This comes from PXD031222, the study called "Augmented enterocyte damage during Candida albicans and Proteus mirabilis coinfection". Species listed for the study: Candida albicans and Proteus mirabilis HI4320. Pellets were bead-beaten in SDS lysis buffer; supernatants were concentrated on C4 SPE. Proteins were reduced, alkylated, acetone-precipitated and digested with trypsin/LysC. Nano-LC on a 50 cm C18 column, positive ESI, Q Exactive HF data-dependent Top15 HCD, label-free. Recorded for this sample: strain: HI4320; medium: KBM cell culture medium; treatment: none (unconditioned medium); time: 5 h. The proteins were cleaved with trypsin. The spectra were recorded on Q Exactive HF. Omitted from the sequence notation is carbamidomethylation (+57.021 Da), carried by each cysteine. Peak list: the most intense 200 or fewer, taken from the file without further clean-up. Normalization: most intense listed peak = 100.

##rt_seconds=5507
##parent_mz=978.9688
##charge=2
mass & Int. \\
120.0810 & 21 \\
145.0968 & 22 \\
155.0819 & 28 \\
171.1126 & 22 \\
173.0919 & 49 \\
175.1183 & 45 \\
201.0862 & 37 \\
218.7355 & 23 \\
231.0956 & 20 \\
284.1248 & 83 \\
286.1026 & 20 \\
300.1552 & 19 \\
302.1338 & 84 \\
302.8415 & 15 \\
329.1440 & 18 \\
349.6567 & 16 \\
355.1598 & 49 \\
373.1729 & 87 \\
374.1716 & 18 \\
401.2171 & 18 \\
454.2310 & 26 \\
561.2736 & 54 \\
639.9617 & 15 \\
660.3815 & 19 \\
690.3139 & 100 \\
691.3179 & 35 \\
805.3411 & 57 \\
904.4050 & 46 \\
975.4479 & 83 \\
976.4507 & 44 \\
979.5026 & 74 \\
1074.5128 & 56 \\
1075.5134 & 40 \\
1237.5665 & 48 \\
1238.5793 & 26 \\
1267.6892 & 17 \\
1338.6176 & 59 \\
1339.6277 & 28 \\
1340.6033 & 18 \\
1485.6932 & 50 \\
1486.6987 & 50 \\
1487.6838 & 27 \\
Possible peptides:
1) ATEAVFTYVAVDENNSAR: 99%
Mods: none
Calculated mass: 1955.9225 Da
Share of listed intensity explained: 82%
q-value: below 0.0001
Protein: Acyl-CoA thioester hydrolase (PMI1354, B4EWI4)
Position in protein: 110-127
Organism: Proteus mirabilis
Labelled peaks: F immonium (120.0810), a2 (145.0968), b2-18 (155.0819), int. AV (171.1126), b2 (173.0919), y1 (175.1183), int. EA (201.0862), int. TE (231.0956), b3-18 (284.1248), int. EAV (300.1552), b3 (302.1338), b4-18 (355.1598), b4 (373.1729), b5-18 (454.2310), y5 (561.2736), y6 (690.3139), y6 isotope (691.3179), y7 (805.3411), y8 (904.4050), y9 (975.4479), y9 isotope (976.4507), y10 (1074.5128), y10 isotope (1075.5134), y11 (1237.5665), y11 isotope (1238.5793), y12 (1338.6176), y12 isotope (1339.6277), y13 (1485.6932), y13 isotope (1486.6987)